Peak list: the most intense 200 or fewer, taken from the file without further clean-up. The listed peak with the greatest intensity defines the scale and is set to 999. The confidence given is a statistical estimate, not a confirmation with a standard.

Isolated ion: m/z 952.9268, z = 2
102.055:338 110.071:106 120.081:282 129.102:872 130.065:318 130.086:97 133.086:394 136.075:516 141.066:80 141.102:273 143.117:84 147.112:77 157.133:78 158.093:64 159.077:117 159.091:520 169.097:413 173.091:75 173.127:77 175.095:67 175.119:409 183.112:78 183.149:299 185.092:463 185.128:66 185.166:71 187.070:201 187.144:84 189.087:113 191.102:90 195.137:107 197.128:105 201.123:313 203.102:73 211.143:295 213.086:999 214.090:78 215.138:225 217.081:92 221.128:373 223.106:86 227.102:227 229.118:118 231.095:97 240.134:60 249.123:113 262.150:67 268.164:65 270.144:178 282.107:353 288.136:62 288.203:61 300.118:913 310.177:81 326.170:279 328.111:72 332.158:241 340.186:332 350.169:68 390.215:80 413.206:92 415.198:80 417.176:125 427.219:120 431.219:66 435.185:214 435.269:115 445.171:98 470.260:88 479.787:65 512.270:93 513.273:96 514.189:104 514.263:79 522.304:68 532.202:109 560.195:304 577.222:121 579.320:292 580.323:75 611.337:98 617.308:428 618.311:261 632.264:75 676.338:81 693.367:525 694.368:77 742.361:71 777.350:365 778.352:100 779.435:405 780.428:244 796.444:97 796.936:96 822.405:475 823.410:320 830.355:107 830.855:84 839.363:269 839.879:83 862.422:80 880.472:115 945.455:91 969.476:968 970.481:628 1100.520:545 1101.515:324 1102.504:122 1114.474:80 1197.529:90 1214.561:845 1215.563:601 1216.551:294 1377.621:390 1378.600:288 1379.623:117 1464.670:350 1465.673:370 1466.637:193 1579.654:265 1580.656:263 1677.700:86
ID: LDPDSYNMFENGSFLR
Probability correct: 99%
Modified residues: none
Chemical formula: C84H121N21O28S
Theoretical neutral mass: 1903.8411 Da
Cleavages seen: 14 of 15
Neutral mass: 1903.839 Da
Specificity: one end was not made by the enzyme
Order not fixed by the main ion series: L1-D2
Annotation:
175.119,y1
288.203,y2
435.269,y3
522.304,y4
579.320,y5
693.367,y6
822.405,y7
969.476,y8
1100.520,y9
1214.561,y10
1377.621,y11
1464.670,y12
229.118,b2
326.170,b3
158.093,y1-NH3
676.338,y6-NH3
1197.529,y10-NH3
830.355,y14-NH3^2+
201.123,a2
282.107,internal-PDS-H2O
300.118,internal-PDS
328.111,internal-DPD
577.222,internal-PDSYN
102.055,imm(E)
120.081,imm(F)
136.075,imm(Y)
580.323,y5 iso1
694.368,y6 iso1
823.410,y7 iso1
830.855,y14-NH3^2+ iso1
970.481,y8 iso1
1101.515,y9 iso1
1215.563,y10 iso1
1465.673,y12 iso1

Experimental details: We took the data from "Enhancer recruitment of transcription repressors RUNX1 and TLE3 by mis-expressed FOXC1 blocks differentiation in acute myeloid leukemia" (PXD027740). The sample was obtained from Homo sapiens. The sample: clinical group: acute myeloid leukemia; treatment: FOXC1 antibody pull-down; extract: RIME immunoprecipitate. Enzyme: trypsin. MS instrument: Q Exactive | fragmentation: HCD.